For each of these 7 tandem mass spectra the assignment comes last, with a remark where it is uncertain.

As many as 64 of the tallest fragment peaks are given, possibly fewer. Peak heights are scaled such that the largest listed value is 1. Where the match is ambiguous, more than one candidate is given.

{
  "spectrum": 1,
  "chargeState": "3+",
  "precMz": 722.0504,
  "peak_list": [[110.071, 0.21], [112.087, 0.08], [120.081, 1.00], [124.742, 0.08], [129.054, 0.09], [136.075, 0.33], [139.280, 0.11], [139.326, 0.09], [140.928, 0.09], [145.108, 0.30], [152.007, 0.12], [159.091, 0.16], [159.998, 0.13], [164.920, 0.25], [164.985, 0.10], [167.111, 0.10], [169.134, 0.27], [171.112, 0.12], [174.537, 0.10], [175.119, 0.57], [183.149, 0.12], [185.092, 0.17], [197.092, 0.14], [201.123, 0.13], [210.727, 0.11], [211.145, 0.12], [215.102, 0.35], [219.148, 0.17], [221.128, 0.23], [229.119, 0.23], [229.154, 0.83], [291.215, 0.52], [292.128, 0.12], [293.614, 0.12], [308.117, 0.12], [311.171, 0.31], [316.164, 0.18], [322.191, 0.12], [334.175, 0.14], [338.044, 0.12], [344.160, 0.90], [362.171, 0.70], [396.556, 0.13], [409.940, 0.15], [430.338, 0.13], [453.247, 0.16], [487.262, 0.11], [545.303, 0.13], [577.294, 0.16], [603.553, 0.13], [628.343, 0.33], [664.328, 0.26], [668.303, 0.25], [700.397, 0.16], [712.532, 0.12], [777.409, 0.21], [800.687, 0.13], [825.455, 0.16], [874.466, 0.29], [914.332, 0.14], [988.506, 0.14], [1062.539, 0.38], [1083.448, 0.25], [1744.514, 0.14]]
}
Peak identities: y1 +R at 175.119, y5 at 577.294, y6 +S at 664.328, y7 +L at 777.409, y10 +GDL at 1062.539, b4 at 545.303, b7 +TVE at 874.466, b8 +N at 988.506, b5-H2O at 628.343, imm(R-NH3) at 112.087, intact tag at 145.108
Peptide candidates: {"(itraq4)-VETATVENIGDLLSSSIDR isolated at M+1": 0.90}
Formula: C88[13C]3H155N24[15N]O35
Calculated mass: 2162.1188 Da
Cleavages seen: 8 of 18

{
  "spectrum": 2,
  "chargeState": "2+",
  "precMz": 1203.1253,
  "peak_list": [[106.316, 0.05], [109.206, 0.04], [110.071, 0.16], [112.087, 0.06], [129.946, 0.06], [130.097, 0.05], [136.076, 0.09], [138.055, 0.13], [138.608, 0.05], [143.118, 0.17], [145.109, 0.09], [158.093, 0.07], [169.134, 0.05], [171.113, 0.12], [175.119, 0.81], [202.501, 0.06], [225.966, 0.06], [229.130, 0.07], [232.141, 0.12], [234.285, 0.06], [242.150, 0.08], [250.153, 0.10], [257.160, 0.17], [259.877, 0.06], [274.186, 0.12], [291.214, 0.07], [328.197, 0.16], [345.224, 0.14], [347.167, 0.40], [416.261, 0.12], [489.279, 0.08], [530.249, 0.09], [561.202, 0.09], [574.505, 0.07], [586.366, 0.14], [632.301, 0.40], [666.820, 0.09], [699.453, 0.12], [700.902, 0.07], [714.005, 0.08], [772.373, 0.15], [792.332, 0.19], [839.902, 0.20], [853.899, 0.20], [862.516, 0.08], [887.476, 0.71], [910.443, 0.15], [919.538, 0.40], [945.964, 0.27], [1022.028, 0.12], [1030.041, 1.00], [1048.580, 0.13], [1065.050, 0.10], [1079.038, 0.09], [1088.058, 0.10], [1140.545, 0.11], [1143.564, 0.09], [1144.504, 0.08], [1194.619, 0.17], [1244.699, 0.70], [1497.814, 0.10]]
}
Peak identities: y1 +R at 175.119, y2 +V at 274.186, y3 +A at 345.224, y4 +A at 416.261, y6 +AV at 586.366, y7 +L at 699.453, y8 +Y at 862.516, y9 +G at 919.538, y10 +E at 1048.580, y12 +PV at 1244.699, y13(2+) +R at 700.902, y16(2+) +C(cam)VN at 887.476, y19(2+) +GLD at 1030.041, b1 +(itraq4)-S at 232.141, b2 +N(deam) at 347.167, b5 +GLD at 632.301, b6 +C(cam) at 792.332, b13(2+) at 772.373, b14(2+) +Y at 853.899, b15(2+) +L at 910.443, b16(2+) +A at 945.964, y1-NH3 at 158.093, y2-NH3 at 257.160, y3-NH3 at 328.197, y14-NH3 at 1497.814, y20-NH3(2+) at 1079.038, p-NH3(2+) at 1194.619, internal-GL-CO at 143.118, internal-GL at 171.113, internal-AVA at 242.150, internal-C(cam)VNR at 530.249, imm(R-NH3) at 112.087, imm(Y) at 136.076, intact tag at 145.109
Peptide candidates: {"(itraq4)-SN(deam)GLDC(cam)VNRPVEGYLAVAAVR": 0.99}
Formula: C100[13C]3H169N30[15N]O33S
Calculated mass: 2404.2291 Da
Precursor error: +2.9 ppm
Cleavages seen: 16 of 20

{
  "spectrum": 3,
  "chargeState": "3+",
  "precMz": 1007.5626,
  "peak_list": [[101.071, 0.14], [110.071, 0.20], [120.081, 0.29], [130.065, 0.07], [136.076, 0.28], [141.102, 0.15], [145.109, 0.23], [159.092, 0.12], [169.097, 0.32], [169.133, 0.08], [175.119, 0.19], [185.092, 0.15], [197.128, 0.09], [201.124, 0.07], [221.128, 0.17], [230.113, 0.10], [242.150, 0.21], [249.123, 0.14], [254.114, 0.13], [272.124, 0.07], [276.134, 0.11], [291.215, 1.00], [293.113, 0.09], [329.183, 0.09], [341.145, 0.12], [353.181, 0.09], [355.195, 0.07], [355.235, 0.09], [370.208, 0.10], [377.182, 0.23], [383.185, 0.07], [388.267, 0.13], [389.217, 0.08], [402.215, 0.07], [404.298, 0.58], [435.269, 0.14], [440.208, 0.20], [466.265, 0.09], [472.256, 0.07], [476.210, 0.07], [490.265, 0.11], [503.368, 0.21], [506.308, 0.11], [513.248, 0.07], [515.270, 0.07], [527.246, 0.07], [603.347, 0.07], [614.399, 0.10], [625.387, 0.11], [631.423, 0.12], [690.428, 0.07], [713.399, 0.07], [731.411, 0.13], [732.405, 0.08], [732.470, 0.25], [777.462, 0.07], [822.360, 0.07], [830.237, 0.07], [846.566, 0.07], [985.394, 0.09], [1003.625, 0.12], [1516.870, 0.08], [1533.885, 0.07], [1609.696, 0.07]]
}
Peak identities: y1 +K(itraq4) at 291.215, y2 +I at 404.298, y3 +V at 503.368, y4 +Q at 631.423, y5 +T at 732.470, y8 +GTI at 1003.625, y13 at 1533.885, b2 +TF at 249.123, b3 +Q at 377.182, b4 +L at 490.265, b6 +QL at 731.411, y4-NH3 at 614.399, b4-H2O at 472.256, b6-H2O at 713.399, a2 at 221.128, internal-PA-CO at 141.102, internal-PA at 169.097, internal-VP-CO at 169.133, internal-SP at 185.092, internal-VP at 197.128, internal-LS at 201.124, internal-TQ at 230.113, internal-QL at 242.150, internal-SPS-H2O at 254.114, internal-SPS at 272.124, internal-FQ at 276.134, internal-TQV at 329.183, internal-LQL at 355.235, internal-QLQ at 370.208, internal-FQL at 389.217, imm(Q) at 101.071, imm(F) at 120.081, intact tag at 145.109
Peptide candidates: {"TFQLQLLSPSSSVVPAFNTGTITQVIK(itraq4)": 0.90}
Formula: C135[13C]3H226N33[15N]O41
Calculated mass: 3019.6716 Da
Precursor error: -1.9 ppm
Cleavages seen: 11 of 26

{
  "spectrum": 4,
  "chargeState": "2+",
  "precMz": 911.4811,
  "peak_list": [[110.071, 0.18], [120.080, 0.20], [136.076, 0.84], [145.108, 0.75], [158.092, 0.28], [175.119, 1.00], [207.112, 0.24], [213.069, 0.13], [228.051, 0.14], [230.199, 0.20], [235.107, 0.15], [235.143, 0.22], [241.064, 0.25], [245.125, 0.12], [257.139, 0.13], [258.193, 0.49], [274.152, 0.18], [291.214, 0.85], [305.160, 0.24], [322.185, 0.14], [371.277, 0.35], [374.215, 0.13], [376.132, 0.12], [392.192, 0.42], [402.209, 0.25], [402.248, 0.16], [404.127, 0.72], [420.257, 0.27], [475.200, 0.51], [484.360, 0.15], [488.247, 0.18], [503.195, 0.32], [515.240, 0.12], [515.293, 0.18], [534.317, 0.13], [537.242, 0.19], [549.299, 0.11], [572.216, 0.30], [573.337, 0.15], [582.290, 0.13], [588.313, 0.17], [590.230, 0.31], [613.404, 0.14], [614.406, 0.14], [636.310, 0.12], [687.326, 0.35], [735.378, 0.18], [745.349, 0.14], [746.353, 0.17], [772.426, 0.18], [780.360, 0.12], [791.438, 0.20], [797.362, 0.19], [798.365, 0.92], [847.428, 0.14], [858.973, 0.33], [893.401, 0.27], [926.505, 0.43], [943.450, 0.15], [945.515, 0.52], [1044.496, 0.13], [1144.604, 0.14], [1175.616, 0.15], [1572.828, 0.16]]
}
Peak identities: y1 +K(itraq4) at 291.214, y2 +E at 420.257, y3 +E at 549.299, y7 at 943.450, y8 +T at 1044.496, b1 +(itraq4)-L at 258.193, b2 +L at 371.277, b3 +L at 484.360, b4 +E at 613.404, y2-H2O at 402.248, a1 at 230.199, imm(Y) at 136.076, intact tag at 145.108, b4 M+1 at 614.406
Peptide candidates: {"(itraq4)-LLLEYTGSSYEEK(itraq4) isolated at M+2": 0.99}
Formula: C77[13C]6H130N16[15N]2O27
Calculated mass: 1818.9495 Da
Cleavages seen: 9 of 12

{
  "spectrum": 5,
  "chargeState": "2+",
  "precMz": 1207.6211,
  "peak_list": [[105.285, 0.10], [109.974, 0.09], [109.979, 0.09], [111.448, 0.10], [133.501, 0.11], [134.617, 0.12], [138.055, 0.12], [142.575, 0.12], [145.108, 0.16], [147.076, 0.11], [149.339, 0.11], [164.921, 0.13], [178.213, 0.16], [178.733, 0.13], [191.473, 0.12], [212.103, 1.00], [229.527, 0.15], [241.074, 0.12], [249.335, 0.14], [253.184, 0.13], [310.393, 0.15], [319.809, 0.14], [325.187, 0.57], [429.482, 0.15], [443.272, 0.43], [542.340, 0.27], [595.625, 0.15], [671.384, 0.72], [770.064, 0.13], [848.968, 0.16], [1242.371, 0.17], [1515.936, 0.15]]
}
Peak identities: y1 +Q at 147.076, b3 +(itraq4)-ALN at 443.272, b4 +V at 542.340, b5 +E at 671.384, internal-PNI at 325.187, intact tag at 145.108
Peptide candidates: {"(itraq4)-ALNVEPDGTGLTC(cam)SLAPNILSQ": 0.60}

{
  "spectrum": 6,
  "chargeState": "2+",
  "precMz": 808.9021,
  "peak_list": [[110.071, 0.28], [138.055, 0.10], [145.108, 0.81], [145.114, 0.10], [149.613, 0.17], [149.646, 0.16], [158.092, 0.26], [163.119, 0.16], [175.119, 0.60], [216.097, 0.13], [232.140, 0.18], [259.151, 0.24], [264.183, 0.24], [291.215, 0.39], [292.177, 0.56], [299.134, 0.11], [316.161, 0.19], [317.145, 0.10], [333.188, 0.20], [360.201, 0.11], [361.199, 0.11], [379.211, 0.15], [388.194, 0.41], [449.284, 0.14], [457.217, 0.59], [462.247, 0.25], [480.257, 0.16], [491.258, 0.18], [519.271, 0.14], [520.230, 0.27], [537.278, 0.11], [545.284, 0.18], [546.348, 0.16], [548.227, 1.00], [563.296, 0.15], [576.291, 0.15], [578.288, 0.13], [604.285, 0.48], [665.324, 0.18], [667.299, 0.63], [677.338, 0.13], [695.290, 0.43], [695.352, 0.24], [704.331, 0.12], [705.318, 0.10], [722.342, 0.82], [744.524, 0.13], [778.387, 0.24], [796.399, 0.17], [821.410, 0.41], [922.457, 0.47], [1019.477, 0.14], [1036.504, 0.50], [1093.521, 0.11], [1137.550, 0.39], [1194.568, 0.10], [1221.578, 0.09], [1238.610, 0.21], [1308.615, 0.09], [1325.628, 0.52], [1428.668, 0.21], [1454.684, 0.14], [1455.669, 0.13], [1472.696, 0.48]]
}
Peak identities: y1 +R at 175.119, y2 +G at 232.140, y3 +T at 333.188, y5 +GT at 491.258, y6 +S at 578.288, y7 +S at 665.324, y8 +G at 722.342, y9 +V at 821.410, y10 +T at 922.457, y11 +N at 1036.504, y12 +T at 1137.550, y13 +T at 1238.610, y14 +S at 1325.628, b1 +(itraq4)-F at 292.177, b2 +S at 379.211, b3 +T at 480.257, b5 +TN at 695.352, b6 +T at 796.399, y1-NH3 at 158.092, y3-NH3 at 316.161, y8-H2O at 704.331, y8-NH3 at 705.318, y11-NH3 at 1019.477, y13-NH3 at 1221.578, y14-NH3 at 1308.615, b2-H2O at 361.199, b3-H2O at 462.247, b4-H2O at 563.296, b5-H2O at 677.338, b6-H2O at 778.387, a1 at 264.183, internal-TN at 216.097, internal-TTN-H2O at 299.134, internal-TTN at 317.145, intact tag at 145.108
Peptide candidates: {"(itraq4)-FSTTNTVGSSGTTGR": 0.99}
Formula: C63[13C]3H109N20[15N]O26
Calculated mass: 1615.7924 Da
Precursor error: -1.7 ppm
Cleavages seen: 13 of 14

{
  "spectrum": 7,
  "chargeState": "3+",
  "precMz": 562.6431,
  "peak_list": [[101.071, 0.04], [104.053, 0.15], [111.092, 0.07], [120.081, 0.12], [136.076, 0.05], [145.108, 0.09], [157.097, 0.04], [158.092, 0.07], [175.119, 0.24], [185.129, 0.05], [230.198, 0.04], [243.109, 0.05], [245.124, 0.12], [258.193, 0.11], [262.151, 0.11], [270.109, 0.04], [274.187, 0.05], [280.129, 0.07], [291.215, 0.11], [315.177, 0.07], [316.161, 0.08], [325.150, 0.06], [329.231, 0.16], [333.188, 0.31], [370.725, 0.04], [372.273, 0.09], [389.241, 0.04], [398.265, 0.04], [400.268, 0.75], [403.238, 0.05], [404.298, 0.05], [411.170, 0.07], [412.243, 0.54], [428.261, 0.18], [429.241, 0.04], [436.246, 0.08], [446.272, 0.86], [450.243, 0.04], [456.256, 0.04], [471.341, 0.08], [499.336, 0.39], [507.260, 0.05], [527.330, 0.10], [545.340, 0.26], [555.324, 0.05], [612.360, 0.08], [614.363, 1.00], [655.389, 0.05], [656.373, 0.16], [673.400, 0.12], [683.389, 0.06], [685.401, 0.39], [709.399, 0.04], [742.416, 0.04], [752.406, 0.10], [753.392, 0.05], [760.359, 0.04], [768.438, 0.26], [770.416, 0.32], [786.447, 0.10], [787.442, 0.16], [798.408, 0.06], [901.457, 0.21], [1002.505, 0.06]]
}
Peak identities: y1 +R at 175.119, y2 +S at 262.151, y3 +A at 333.188, y4 +L at 446.272, y5 +V at 545.340, y6 +Q at 673.400, y7 +N at 787.442, b1 +(itraq4)-L at 258.193, b2 +A at 329.231, b3 +A at 400.268, b4 +V at 499.336, b5 +D at 614.363, b6 +A at 685.401, b7 +T(-h2o) at 768.438, y1-NH3 at 158.092, y2-NH3 at 245.124, y3-H2O at 315.177, y3-NH3 at 316.161, y4-H2O at 428.261, y4-NH3 at 429.241, y5-H2O at 527.330, y6-H2O at 655.389, y6-NH3 at 656.373, y7-NH3 at 770.416, y8-NH3 at 901.457, a1 at 230.198, a3 at 372.273, a4 at 471.341, internal-LA at 185.129, internal-NQ at 243.109, internal-DAT(-h2o) at 270.109, imm(Q) at 101.071, imm(M) at 104.053, intact tag at 145.108
Peptide candidates: {"(itraq4)-LAAVDAT(-h2o)MNQVLASR": 0.85}
Formula: C69[13C]3H124N21[15N]O22S
Calculated mass: 1684.9052 Da
Precursor error: +1.3 ppm
Cleavages seen: 14 of 14

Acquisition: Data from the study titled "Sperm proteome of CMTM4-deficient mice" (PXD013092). The sample analysed here came from Mus musculus. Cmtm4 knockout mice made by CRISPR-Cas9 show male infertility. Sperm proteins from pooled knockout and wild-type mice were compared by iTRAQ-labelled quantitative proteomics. Pooled sperm proteins reduced with DTT, alkylated with iodoacetamide, trypsin digested overnight, iTRAQ labelled; analysed on a Q Exactive. Sample conditions: material: sperm; itraq mix: Cmtm4 knockout and wild type. Protease used: trypsin. Instrument used: Q Exactive.